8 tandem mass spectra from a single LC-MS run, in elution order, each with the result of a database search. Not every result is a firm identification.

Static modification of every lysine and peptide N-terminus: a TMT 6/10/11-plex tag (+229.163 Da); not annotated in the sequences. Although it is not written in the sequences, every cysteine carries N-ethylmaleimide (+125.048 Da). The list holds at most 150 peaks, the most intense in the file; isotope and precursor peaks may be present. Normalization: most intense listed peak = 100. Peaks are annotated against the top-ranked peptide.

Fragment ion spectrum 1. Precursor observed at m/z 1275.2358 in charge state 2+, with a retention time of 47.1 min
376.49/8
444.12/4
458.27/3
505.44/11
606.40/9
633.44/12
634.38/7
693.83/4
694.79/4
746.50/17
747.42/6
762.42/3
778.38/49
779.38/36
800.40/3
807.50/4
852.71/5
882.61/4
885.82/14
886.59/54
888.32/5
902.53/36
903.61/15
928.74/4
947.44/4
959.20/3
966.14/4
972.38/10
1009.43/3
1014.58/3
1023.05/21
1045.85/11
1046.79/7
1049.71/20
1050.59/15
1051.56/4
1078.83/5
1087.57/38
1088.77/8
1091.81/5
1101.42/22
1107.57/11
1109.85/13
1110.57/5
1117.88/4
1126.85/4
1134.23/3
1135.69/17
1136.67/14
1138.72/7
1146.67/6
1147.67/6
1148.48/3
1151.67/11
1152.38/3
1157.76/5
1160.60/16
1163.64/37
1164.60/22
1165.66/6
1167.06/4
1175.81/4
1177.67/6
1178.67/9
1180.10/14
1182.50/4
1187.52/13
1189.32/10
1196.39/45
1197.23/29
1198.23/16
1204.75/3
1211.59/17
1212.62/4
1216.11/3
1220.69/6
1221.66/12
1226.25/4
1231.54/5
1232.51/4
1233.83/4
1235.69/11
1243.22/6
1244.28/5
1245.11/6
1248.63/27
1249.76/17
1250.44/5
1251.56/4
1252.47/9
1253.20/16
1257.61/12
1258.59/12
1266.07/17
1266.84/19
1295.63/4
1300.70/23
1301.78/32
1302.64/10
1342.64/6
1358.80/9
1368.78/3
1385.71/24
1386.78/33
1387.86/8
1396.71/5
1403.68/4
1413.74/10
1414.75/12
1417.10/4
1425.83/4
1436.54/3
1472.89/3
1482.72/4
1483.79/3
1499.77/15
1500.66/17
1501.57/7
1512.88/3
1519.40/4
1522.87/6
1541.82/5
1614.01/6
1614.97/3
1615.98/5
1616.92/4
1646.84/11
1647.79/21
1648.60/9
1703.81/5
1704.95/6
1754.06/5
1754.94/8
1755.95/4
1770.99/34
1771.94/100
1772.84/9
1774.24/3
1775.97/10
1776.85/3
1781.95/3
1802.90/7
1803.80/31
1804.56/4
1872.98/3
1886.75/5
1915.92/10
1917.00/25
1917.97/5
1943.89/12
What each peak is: y2 +EK = 505.44, y3 +Q = 633.44, y4 +I = 746.50, y6 +GV = 902.53, y7 +F = 1049.71, y8 +N = 1163.64, y9 +H = 1300.70, y10 +I = 1413.74, y11 +K = 1770.99, y13(2+) +GD = 972.38, y14(2+) +F = 1045.85, y15(2+) +Q = 1109.85, b3 +TQF = 606.40, b5 +GD = 778.38, b6 +K = 1135.69, b7 +I = 1248.63, b8 +H = 1385.71, b9 +N = 1499.77, b10 +F = 1646.84, b11 +G = 1703.81, b12 +V = 1802.90, b13 +I = 1915.92, b15(2+) +QE = 1087.57, y8-NH3 = 1146.67, y10-NH3 = 1396.71, y11-NH3 = 1754.06, b7-NH3 = 1231.54, b8-NH3 = 1368.78, b9-NH3 = 1482.72, a6 = 1107.57, a7 = 1220.69, y4 isotope = 747.42, y6 isotope = 903.61, y7 isotope = 1050.59, b6 isotope = 1136.67, y8 isotope = 1164.60, b7-NH3 isotope = 1232.51, b7 isotope = 1249.76, b9-NH3 isotope = 1483.79, b9 isotope = 1500.66, b11 isotope = 1704.95
Putative peptide: TQFGDKIHNFGVIQEK as its M+1 isotope
Certainty: 0.90
Calculated monoisotopic mass: 2547.4418 Da
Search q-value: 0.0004
Protein: Very long-chain specific acyl-CoA dehydrogenase, mitochondrial (Acadvl, P50544)
Organism: Mus musculus

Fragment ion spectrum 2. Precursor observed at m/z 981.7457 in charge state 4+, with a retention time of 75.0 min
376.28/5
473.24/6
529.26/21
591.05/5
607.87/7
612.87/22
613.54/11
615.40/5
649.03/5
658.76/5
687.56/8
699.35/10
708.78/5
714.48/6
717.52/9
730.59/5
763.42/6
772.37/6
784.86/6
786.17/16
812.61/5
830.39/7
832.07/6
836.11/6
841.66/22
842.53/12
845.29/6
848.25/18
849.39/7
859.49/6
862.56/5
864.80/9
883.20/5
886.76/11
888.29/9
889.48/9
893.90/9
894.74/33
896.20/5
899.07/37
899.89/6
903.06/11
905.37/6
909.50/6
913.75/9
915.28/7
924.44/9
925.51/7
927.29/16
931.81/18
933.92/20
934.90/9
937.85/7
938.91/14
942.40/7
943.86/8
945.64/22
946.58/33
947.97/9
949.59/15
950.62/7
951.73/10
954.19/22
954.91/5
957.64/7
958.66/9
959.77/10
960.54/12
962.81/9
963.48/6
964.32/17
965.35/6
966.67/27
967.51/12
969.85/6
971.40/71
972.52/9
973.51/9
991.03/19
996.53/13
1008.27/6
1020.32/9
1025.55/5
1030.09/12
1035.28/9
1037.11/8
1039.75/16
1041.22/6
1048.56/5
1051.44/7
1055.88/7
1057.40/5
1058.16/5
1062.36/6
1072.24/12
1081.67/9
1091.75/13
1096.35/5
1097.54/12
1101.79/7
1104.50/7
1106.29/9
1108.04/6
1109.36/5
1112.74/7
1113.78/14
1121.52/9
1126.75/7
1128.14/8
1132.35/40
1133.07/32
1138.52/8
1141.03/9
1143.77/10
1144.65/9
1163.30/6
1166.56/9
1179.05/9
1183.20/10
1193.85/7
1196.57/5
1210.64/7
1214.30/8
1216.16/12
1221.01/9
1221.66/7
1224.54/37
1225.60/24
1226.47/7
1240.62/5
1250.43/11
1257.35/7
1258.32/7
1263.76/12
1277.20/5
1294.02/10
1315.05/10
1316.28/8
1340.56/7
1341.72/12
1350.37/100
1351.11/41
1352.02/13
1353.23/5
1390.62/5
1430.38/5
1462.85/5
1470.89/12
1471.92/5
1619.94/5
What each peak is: y4 = 529.26, y6 +GW = 772.37, y11 = 1224.54, y11(2+) = 612.87, y21(2+) = 1121.52, b7 = 971.40, b13(2+) = 841.66, b14(2+) +D = 899.07, b16(2+) +PS = 991.03, b17(2+) +P = 1039.75, b20(2+) +FSQ = 1221.01, b22(2+) +TS = 1315.05, b23(2+) +A = 1350.37, b26(2+) +PGS = 1470.89, b7 isotope = 972.52, y11 isotope = 1225.60
Putative peptide: TPELLTSSRPEQLDPSPFSQTSAPGSPNGWPQER as its M+1 isotope
Certainty: 0.85
Calculated monoisotopic mass: 3921.9336 Da
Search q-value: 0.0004
Protein: Tensin-2 (Tns2, Q8CGB6)
Organism: Mus musculus

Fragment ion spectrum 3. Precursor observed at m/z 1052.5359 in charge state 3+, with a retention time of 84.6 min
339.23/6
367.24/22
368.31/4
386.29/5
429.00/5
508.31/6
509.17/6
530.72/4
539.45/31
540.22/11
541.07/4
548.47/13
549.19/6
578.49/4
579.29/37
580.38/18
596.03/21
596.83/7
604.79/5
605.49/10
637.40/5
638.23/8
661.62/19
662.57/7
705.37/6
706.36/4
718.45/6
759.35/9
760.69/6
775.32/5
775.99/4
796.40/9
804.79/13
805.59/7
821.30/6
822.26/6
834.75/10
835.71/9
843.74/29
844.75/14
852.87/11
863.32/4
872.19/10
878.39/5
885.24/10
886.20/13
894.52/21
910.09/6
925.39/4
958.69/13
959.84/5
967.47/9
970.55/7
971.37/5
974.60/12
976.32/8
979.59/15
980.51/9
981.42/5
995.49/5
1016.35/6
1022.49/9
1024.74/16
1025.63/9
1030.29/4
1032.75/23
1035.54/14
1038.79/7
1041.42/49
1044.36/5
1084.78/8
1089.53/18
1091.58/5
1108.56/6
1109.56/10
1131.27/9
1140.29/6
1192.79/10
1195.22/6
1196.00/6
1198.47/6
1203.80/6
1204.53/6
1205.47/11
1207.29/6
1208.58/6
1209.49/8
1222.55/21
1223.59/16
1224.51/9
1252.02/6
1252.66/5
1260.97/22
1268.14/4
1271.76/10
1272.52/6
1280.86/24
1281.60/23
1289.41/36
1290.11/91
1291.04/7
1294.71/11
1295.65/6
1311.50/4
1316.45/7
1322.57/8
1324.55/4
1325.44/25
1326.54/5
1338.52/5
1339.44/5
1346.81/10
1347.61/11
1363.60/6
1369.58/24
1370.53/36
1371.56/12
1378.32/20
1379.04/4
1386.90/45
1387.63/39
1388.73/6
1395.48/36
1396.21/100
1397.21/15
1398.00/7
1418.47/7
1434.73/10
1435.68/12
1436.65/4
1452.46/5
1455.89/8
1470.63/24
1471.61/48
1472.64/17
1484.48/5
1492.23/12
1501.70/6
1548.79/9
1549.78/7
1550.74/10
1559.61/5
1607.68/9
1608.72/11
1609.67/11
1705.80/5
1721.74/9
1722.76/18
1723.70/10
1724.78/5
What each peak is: y3 +WFR = 508.31, y4 +E = 637.40, y6 +QI = 878.39, y7 +T = 979.59, y8 +E = 1108.56, y9 +N = 1222.55, y10 +F = 1369.58, y11 +T = 1470.63, y12 +H = 1607.68, y13 +N = 1721.74, y15(2+) +LL = 974.60, y21(2+) = 1289.41, y22(2+) +N[Deamidated] = 1346.81, y23(2+) +P = 1395.48, b1 +H = 367.24, b3 +PN[Deamidated] = 579.29, b8(2+) = 548.47, b9 +I = 1208.58, b9(2+) = 604.79, b10(2+) +L = 661.62, b11 +L = 1434.73, b12 +N = 1548.79, b13(2+) +H = 843.74, b15(2+) +TF = 967.47, b16(2+) +N = 1024.74, b17(2+) +E = 1089.53, y9-H2O = 1204.53, b15-H2O(2+) = 958.69, a1 = 339.23, b1 isotope = 368.31, b3 isotope = 580.38, y7 isotope = 980.51, y9 isotope = 1223.59, b12 isotope = 1549.78
Putative peptide: HPN[Deamidated]GTQETILLNHTFNETQIEWFR
Certainty: 0.90
Could also be: HPNGTQ[Deamidated]ETILLNHTFNETQIEWFR (0.10)
Localization is not certain.
Calculated monoisotopic mass: 3154.5675 Da
Protein: Aconitate hydratase, mitochondrial (Aco2, Q99KI0)
Organism: Mus musculus

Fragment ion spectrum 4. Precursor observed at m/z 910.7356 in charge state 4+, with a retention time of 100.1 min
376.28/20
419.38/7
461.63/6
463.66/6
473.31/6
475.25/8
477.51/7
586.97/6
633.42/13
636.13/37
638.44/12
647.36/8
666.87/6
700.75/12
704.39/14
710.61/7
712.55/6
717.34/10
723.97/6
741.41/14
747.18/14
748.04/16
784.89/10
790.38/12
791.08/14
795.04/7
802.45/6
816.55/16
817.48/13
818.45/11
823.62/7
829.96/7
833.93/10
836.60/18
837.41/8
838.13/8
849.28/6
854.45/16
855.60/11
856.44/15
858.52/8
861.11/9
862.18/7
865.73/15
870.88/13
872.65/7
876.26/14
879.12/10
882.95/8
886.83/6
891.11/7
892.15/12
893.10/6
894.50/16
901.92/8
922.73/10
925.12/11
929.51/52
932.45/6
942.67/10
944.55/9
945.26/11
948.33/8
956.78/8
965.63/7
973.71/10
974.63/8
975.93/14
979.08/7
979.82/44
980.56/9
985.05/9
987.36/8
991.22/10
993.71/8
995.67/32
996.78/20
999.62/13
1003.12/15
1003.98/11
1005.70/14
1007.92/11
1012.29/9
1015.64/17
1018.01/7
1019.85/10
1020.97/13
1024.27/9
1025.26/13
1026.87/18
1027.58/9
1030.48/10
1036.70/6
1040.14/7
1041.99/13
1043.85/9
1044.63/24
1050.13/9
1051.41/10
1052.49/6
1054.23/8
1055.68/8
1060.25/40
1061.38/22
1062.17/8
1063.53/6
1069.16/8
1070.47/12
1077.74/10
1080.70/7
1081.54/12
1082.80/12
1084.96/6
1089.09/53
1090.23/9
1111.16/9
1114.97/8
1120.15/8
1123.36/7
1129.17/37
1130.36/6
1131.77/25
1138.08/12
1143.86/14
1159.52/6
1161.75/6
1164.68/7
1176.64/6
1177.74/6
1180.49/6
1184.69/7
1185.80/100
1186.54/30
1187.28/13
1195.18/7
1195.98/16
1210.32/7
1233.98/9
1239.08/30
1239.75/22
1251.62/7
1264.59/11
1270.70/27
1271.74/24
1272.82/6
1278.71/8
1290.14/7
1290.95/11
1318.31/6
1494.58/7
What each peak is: y1 +K = 376.28, y4 +AVS = 633.42, y5 +A = 704.39, y8 +N[Deamidated]QI = 1060.25, y10(2+) +PI = 636.13, y15(2+) = 879.12, y16(2+) +S = 922.73, b14(2+) = 942.67, b15(2+) +N = 999.62, b16(2+) +T = 1050.13, b18(2+) +SA = 1129.17, b19(2+) +L = 1185.80, b20(2+) +P = 1233.98, b21(2+) +I = 1290.95, b6-H2O = 856.44, y10 or y21(2+) = 1270.70, y8 isotope = 1061.38
Putative peptide: EVESVTPEHCIFASNTSALPIN[Deamidated]QIAAVSK
Certainty: 0.65
Could also be: EVESVTPEHCIFASNTSALPINQ[Deamidated]IAAVSK (0.30)
Localization is not certain.
Protein: Trifunctional enzyme subunit alpha, mitochondrial (Hadha, Q8BMS1)
Organism: Mus musculus

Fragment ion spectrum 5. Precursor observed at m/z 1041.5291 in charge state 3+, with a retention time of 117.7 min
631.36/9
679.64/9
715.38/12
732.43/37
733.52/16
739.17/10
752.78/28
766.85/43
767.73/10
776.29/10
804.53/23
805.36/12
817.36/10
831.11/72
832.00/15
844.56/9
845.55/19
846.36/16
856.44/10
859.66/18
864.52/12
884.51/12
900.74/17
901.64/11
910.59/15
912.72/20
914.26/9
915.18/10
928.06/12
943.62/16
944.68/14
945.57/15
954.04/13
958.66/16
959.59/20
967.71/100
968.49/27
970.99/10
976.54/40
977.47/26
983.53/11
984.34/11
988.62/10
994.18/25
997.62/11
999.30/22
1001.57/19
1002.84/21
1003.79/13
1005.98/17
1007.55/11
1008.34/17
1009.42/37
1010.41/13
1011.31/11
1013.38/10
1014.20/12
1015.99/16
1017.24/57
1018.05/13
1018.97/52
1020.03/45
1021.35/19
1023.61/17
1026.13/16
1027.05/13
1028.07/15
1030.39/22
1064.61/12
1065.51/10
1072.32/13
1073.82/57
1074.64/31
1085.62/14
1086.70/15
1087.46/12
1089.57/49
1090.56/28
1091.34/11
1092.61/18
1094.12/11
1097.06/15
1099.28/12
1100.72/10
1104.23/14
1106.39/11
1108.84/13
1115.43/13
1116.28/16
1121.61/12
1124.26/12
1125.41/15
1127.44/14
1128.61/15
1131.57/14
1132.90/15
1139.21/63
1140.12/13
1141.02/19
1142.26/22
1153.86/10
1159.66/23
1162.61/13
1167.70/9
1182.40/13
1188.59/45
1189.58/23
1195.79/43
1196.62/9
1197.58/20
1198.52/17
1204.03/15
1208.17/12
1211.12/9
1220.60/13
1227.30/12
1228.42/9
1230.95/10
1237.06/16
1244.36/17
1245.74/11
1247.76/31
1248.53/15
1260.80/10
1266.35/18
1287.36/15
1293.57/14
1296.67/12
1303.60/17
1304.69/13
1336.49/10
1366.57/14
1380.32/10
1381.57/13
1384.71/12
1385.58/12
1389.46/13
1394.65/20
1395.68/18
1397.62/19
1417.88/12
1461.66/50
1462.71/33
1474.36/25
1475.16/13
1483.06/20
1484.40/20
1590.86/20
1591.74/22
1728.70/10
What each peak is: y5 = 631.36, y6 +T = 732.43, y7 +L = 845.55, y8 +M = 976.54, y9 +I = 1089.57, y10 +V = 1188.59, y11 +D = 1303.60, y13 +GT = 1461.66, y14 +E = 1590.86, y15(2+) +H = 864.52, y18(2+) +QCF = 1116.28, y19(2+) +S = 1159.66, y22(2+) +LAA = 1287.36, b6 = 804.53, b9 +SQC = 1247.76, b10 +F = 1394.65, b11(2+) +H = 766.85, b12(2+) +E = 831.11, b13(2+) +G = 859.66, b15(2+) +TD = 967.71, b16(2+) +V = 1017.24, b17(2+) +I = 1073.82, b18(2+) +M = 1139.21, b19(2+) +L = 1195.79, b21(2+) +TT = 1296.67, b23(2+) +NQ = 1417.88, b24(2+) +I = 1474.36, b6 isotope = 805.36, y8 isotope = 977.47, y9 isotope = 1090.56, y10 isotope = 1189.58, y11 isotope = 1304.69, b10 isotope = 1395.68, y13 isotope = 1462.71, y14 isotope = 1591.74
Putative peptide: VGYLAASQCFHEGTDVIMLTTNQIR as its M+1 isotope
Certainty: 0.80
Could also be: VGYLAASQ[Deamidated]CFHEGTDVIMLTTNQIR (0.05)
Either deamidation, or the instrument picked a heavier isotope.
Protein: AP-3 complex subunit delta-1 (Ap3d1, O54774)
Organism: Mus musculus

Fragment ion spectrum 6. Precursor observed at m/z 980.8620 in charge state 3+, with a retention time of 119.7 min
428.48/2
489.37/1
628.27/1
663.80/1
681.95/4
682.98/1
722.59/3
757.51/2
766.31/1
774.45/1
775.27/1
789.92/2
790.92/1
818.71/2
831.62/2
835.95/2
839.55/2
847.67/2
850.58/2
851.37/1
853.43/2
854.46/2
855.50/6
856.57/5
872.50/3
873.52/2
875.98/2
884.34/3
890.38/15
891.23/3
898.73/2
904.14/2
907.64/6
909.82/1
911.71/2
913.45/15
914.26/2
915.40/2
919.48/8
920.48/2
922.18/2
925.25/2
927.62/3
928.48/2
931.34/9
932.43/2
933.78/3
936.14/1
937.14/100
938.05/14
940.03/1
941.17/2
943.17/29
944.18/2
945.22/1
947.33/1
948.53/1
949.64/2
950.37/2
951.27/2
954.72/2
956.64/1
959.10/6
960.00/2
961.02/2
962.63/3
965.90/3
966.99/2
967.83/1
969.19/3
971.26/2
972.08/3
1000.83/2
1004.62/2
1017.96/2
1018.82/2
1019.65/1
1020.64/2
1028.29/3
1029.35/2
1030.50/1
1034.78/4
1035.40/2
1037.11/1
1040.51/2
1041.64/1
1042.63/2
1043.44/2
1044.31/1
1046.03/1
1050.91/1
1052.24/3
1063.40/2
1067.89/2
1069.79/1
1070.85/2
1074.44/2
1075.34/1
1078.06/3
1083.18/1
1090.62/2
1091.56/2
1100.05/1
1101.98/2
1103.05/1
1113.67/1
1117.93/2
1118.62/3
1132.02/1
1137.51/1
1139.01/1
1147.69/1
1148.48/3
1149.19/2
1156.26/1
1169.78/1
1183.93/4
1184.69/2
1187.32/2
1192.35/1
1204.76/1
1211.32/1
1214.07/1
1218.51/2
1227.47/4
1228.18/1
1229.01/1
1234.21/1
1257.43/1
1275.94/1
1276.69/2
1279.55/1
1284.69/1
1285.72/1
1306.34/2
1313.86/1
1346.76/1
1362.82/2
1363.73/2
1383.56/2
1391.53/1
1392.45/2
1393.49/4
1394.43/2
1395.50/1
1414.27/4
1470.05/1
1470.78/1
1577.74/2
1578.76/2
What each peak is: y5 = 855.50, y9(2+) = 681.95, y14(2+) = 961.02, y20(2+) = 1306.34, b6 = 872.50, b10 = 1393.49, b17(2+) = 1091.56, b6 isotope = 873.52, b10 isotope = 1394.43
Putative peptide: VVSLEDFMENLAPSHWPPEKR as its M+1 isotope
Certainty: 0.65

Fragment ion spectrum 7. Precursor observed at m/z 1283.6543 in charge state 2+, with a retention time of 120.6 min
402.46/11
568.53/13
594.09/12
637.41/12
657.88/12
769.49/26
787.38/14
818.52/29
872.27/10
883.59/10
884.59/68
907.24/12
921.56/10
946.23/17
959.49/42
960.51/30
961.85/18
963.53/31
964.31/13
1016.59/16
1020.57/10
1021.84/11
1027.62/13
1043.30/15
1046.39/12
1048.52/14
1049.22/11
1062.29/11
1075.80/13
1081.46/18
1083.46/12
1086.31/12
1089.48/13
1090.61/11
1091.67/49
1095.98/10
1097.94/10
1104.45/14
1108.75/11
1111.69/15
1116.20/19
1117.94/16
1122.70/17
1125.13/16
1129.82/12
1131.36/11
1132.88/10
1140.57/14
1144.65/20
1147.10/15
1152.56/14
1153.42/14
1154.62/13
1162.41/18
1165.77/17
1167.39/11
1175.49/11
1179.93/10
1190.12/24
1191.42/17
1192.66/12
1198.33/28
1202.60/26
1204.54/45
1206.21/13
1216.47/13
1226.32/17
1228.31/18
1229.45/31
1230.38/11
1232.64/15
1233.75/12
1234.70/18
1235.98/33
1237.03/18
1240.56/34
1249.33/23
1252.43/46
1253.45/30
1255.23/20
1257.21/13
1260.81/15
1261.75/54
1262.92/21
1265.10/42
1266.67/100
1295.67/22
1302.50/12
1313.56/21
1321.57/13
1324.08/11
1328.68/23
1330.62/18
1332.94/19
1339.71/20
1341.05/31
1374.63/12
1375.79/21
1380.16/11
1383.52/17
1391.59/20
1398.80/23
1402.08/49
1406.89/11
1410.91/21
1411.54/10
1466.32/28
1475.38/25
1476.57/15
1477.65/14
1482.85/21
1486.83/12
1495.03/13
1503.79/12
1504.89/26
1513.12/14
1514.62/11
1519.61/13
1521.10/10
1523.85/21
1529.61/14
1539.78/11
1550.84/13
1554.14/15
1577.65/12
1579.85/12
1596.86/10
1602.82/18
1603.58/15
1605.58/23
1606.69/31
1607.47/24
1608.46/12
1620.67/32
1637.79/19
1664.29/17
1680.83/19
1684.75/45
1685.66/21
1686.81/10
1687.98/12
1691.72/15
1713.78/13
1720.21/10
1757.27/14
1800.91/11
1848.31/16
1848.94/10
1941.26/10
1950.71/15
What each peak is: no assignments
Putative peptide: not identified

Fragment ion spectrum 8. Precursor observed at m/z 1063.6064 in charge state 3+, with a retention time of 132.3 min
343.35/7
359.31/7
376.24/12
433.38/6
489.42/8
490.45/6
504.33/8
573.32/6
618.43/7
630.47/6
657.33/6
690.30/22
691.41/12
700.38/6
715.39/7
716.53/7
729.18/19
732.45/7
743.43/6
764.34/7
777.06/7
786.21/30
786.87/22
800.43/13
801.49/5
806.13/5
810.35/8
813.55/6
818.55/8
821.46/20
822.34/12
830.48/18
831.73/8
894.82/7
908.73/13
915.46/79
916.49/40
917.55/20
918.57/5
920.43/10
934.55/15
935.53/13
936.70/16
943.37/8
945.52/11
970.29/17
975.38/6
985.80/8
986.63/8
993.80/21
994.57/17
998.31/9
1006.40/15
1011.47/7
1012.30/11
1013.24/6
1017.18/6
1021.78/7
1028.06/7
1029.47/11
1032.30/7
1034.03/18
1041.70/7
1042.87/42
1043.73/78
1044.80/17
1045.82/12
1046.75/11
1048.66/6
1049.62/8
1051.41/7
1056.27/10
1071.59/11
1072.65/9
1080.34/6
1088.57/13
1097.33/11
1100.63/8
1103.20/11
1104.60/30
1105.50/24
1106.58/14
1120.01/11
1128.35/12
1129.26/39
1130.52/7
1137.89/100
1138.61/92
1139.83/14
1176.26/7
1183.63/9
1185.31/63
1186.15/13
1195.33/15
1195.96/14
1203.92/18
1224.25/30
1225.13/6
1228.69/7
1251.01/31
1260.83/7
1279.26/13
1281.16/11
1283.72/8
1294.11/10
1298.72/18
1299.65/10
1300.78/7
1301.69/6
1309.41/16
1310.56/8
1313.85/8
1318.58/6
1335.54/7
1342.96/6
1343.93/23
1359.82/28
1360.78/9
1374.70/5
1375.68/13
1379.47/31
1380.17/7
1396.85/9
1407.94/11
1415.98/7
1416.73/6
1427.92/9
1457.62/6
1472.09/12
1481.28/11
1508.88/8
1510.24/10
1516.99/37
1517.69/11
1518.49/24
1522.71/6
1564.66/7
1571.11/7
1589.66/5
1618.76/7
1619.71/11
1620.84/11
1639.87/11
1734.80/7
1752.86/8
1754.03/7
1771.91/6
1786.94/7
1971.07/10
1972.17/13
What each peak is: y1 +K = 376.24, y2 +G = 433.38, y3 +A = 504.33, y5 +GE = 690.30, y6 +M = 821.46, y7 +L = 934.55, y9 +GL = 1104.60, y10 +V = 1203.92, y12 +GN = 1374.70, y14 +PF = 1618.76, y18(2+) = 1137.89, y19(2+) +N[Deamidated] = 1195.33, y24(2+) = 1415.98, b3 +ELT = 573.32, b4 +G = 630.47, b5 +L = 743.43, b6 +G = 800.43, b7 +N[Deamidated] = 915.46, b8 +A = 986.63, b11(2+) +LKN = 786.21, b14(2+) +PFG = 936.70, b15(2+) +N = 993.80, b16(2+) +V = 1042.87, b18(2+) +GL = 1128.35, y8-H2O = 1029.47, b16-H2O(2+) = 1034.03, b10(2+) or y17-H2O(3+) = 729.18, y14(2+) or y20-H2O(3+) = 810.35, b17(2+) or a9 = 1071.59, y5 isotope = 691.41, b6 isotope = 801.49, y6 isotope = 822.34, b7 isotope = 916.49, y9 isotope = 1105.50
Putative peptide: ELTGLGN[Deamidated]ALKNPFGNVGLLMGEAGK
Certainty: 0.98
Calculated monoisotopic mass: 3187.7884 Da
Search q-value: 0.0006
Protein: Very long-chain specific acyl-CoA dehydrogenase, mitochondrial (Acadvl, P50544)
Organism: Mus musculus

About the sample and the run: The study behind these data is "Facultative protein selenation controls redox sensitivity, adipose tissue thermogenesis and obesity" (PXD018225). Origin (species): Mus musculus. Proteins were digested with trypsin. These are CID spectra acquired on LTQ Orbitrap Velos. The fragment scans are low resolution (about ±0.5 m/z).